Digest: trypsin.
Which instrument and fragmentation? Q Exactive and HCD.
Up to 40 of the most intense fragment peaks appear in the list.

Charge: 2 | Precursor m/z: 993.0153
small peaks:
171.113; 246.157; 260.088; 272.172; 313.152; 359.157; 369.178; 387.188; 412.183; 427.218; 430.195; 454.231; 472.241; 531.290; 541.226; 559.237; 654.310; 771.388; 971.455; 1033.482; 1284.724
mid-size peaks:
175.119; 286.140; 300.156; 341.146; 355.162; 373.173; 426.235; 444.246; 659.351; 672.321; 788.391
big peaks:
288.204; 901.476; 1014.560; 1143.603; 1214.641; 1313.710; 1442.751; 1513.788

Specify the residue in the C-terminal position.
The residue is arginine (R).

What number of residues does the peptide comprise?
18 residues long.

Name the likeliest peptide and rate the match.
1) IGDSVAEVAEILEQQDIR (firm)

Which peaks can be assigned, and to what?
1214.641	y10
1513.788	y13
1313.710	y11
901.476	y7
288.204	y2
1143.603	y9
1442.751	y12
1014.560	y8
788.391	y6
175.119	y1
659.351	y5
286.140	b3
672.321	b7
444.246	a5
355.162	b4-18
373.173	b4
300.156	VAE internal
454.231	b5-18
359.157	GDSV internal
531.290	y4
771.388	b8
654.310	b7-18
171.113	b2
472.241	b5
387.188	SVAE internal
260.088	GDS internal

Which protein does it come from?
Arabinose 5-phosphate isomerase KdsD (kdsD, A0A2L1CCV9), residues 218 to 235; the same sequence is also encoded elsewhere (other genes: 4).

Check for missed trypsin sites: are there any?
No missed cleavages.

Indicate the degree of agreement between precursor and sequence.
The error is +2.4 ppm relative to the theoretical m/z of 993.0129.